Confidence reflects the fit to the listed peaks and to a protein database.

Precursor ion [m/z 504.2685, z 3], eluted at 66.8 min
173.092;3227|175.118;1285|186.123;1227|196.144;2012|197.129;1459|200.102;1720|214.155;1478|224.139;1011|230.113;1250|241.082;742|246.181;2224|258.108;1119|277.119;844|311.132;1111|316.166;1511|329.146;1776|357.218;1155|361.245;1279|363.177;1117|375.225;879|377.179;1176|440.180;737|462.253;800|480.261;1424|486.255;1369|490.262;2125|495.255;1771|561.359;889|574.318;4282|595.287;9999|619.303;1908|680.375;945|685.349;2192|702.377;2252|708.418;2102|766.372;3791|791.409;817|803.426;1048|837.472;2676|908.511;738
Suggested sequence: K(cam)FFDITQAQEVK (0.50) / (cam)-KFFDITQAQEVK (0.40)
Localization is not certain.
Source protein: Trigger factor (tig, Q1LM61)
Ion assignments for the leading candidate: 246.181 [y2], 375.225 [y3], 574.318 [y5], 702.377 [y6], 803.426 [y7], 480.261 [b3], 595.287 [b4], 486.255 [y4-NH3], 685.349 [y6-NH3], 316.166 [b2-NH3], 462.253 [b3-H2O], 791.409 [b6-H2O], 200.102 [internal QA], 230.113 [internal TQ], 258.108 [internal QE], 329.146 [internal AQE]

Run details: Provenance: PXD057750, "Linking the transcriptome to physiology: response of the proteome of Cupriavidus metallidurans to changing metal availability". Sampled organism(s): Cupriavidus metallidurans CH34. Experimental condition: medium: Tris-buffered mineral salt medium with sodium gluconate. Protein digestion was performed with trypsin. Precursors were fragmented using HCD; instrument: Orbitrap Exploris 480.